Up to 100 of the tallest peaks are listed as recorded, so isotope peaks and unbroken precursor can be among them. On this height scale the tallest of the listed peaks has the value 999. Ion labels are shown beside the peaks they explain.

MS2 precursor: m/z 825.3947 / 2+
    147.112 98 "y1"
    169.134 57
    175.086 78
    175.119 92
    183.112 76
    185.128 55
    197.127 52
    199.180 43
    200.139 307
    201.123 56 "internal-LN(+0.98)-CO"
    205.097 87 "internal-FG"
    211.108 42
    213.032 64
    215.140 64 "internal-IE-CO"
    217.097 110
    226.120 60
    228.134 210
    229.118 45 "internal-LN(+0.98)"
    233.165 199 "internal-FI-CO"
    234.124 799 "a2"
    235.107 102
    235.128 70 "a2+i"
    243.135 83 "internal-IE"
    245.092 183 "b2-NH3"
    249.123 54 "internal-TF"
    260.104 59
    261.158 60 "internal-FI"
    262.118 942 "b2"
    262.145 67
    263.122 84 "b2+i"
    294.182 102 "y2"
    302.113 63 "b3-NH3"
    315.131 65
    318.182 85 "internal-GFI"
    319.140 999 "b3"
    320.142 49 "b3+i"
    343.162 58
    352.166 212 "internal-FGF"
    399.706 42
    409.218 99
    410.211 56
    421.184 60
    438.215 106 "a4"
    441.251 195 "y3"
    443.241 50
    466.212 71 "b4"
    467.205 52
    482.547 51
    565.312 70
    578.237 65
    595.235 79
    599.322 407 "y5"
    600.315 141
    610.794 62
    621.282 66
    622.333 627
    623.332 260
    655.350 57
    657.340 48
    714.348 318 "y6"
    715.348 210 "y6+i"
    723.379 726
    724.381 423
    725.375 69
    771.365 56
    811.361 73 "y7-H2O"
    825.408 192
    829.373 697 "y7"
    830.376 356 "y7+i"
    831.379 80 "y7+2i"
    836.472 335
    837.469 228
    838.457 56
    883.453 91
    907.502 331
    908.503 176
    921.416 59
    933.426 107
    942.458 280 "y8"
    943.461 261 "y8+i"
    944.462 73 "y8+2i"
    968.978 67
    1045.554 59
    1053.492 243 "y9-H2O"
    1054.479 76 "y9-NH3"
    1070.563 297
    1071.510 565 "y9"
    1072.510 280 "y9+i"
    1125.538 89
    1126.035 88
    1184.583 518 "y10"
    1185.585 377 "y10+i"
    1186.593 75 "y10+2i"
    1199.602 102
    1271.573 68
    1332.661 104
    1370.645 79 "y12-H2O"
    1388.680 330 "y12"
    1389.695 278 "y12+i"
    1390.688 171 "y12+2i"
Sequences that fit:
1) NFGFIELN(+0.98)DGTFFK (very high, 99%)
Calculated mass: 1648.7773 Da
Matched intensity: 59%
Bond coverage: 11 of 13
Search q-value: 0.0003
Species: Bdellovibrio bacteriovorus
Neutral mass: 1648.775 Da
Residues whose order the peaks leave open: N1-F2, G10-T11

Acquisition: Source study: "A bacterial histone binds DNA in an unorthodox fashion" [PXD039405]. Sample details: organism: Bdellovibrio bacteriovorus; material: cells; extract: whole cell extract; method: Q Exactive, HCD, 120 min gradient. Digestion was done with trypsin. MS/MS fragmentation: HCD.